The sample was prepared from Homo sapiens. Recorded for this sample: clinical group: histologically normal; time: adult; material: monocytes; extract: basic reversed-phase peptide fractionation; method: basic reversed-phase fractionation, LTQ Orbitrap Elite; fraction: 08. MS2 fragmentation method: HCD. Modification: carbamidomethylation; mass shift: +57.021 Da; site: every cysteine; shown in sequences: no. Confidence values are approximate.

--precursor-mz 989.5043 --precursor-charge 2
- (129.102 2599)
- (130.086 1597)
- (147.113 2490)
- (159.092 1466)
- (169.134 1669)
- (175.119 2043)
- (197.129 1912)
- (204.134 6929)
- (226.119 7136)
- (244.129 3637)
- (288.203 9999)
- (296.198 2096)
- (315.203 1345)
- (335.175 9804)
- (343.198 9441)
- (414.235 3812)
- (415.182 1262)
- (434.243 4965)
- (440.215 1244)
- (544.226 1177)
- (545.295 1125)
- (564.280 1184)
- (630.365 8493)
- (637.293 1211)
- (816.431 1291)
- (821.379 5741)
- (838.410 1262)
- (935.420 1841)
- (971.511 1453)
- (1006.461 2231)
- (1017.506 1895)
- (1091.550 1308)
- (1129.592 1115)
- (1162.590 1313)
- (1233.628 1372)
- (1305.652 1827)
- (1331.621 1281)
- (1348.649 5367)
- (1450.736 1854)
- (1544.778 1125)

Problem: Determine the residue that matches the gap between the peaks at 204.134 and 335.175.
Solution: A residue mass of 131.040, that of methionine (M), matches the observed gap of 131.041.

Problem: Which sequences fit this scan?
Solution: (+43.01)-SLVANPSHLEAADPVVMGK - almost certain

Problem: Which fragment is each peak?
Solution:
m/z 147.113: y1
m/z 204.134: y2
m/z 335.175: y3
m/z 434.243: y4
m/z 630.365: y6
m/z 816.431: y8
m/z 1129.592: y11
m/z 1450.736: y14
m/z 244.129: b2
m/z 343.198: b3
m/z 414.235: b4
m/z 1091.550: b10
m/z 1162.590: b11
m/z 1233.628: b12
m/z 1348.649: b13
m/z 1544.778: b15
m/z 129.102: y1-H2O
m/z 130.086: y1-NH3
m/z 226.119: b2-H2O
m/z 1331.621: b13-NH3
m/z 315.203: a3
m/z 169.134: int PV-CO
m/z 197.129: int PV
m/z 296.198: int PVV
m/z 564.280: int PSHLE